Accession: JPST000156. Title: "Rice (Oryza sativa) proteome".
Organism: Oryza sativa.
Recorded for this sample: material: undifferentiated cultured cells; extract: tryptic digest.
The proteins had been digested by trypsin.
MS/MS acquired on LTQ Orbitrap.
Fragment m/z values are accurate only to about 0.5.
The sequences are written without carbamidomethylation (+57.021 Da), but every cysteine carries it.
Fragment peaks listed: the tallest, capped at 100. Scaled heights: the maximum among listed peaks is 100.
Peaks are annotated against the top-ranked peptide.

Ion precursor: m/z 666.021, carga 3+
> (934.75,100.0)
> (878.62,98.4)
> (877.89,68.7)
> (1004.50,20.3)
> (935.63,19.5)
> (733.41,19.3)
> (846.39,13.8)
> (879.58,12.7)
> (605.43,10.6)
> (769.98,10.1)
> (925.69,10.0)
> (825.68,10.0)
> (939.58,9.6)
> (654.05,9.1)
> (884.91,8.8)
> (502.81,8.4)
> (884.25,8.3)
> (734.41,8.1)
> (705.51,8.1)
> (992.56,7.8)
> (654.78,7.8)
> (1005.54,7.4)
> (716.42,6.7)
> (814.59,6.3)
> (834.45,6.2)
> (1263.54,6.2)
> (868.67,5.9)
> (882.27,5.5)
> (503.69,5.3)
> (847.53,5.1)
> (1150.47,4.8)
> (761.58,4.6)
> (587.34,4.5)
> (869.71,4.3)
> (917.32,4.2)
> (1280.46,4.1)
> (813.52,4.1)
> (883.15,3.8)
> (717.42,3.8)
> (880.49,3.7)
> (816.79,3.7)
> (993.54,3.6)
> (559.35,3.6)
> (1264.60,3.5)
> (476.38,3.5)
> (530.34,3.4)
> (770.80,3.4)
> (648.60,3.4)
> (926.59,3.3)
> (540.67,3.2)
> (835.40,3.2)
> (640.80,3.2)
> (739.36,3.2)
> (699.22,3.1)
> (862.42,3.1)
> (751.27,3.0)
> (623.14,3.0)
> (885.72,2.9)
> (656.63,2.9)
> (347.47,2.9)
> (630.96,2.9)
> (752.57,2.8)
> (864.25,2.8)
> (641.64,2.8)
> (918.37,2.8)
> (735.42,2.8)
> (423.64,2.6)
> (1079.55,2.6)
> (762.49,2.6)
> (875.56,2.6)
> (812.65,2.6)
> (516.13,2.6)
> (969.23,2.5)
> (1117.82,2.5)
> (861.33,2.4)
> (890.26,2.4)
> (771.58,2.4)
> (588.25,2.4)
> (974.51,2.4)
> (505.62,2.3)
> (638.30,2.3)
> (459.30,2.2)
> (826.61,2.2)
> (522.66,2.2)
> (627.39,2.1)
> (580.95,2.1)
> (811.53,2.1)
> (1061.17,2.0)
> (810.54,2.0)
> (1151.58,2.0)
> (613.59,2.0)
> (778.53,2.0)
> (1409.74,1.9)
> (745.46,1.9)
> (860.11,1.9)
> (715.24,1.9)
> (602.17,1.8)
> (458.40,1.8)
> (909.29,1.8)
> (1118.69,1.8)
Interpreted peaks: {"y4": 476.38, "y5": 605.43, "y6": 733.41, "y7": 846.39, "y9": 1004.50, "y9 2+": 502.81, "y10": 1117.82, "y12": 1409.74, "y12 2+": 705.51, "y13 2+": 769.98, "y14 2+": 834.45, "y15 2+": 877.89, "y16 2+": 934.75, "b8": 992.56, "b9": 1079.55, "b10": 1150.47, "b14 2+ or y14-H2O 2+": 825.68, "b16 2+ or y16-H2O 2+": 925.69, "y6 13C": 734.41, "y7 13C": 847.53, "b8 13C": 993.54, "y9 13C": 1005.54, "y10 13C": 1118.69, "b10 13C": 1151.58}
Peptide call: KISEEEYISAIKEEISK (confidence 0.99)
Modifications: none | Molecular formula: C88H146N20O32 | Monoisotopic mass: 1995.0412 Da | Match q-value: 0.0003 | Observed mass: 1995.041 Da